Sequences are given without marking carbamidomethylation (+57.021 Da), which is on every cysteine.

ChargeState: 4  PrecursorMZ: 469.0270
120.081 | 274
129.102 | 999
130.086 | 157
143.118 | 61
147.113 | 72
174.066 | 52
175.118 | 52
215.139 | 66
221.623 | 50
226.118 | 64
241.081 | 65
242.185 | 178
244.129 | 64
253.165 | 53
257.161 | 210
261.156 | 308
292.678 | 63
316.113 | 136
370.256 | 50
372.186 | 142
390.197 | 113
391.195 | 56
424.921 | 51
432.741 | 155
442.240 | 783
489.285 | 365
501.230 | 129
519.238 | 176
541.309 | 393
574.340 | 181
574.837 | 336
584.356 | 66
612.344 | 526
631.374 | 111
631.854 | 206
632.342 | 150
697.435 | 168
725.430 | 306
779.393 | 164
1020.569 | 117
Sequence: LRGDVAIKLKFLEENK
Conf.: 99%
Runners-up: none in contention
Modifications: none | Molecular formula: C85H145N23O24 | Calculated mass: 1872.0833 Da | From protein: Arfaptin-2 (ARFIP2, P53365) | Residues: 275-290 | Species: Homo sapiens | Observed mass: 1872.079 Da
Fragment ions: y1-H2O at 129.102, b4 at 442.240, b6 at 612.344, b5 at 541.309, y9^2 at 574.837, y2 at 261.156, b7 at 725.430, Imm-F at 120.081, IK internal at 242.185, y4 at 519.238, a7 at 697.435, y6 at 779.393, y1-NH3 at 130.086, y3-H2O at 372.186, y4-H2O at 501.230, y8 at 1020.569, y3 at 390.197, y10^2 at 631.374, y1 at 147.113, y2-NH3 at 244.129, b2-NH3 at 253.165, b4^2 at 221.623

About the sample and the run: Organism of origin: Homo sapiens. Proteins were subjected to digestion with trypsin. The fragmentation method was HCD.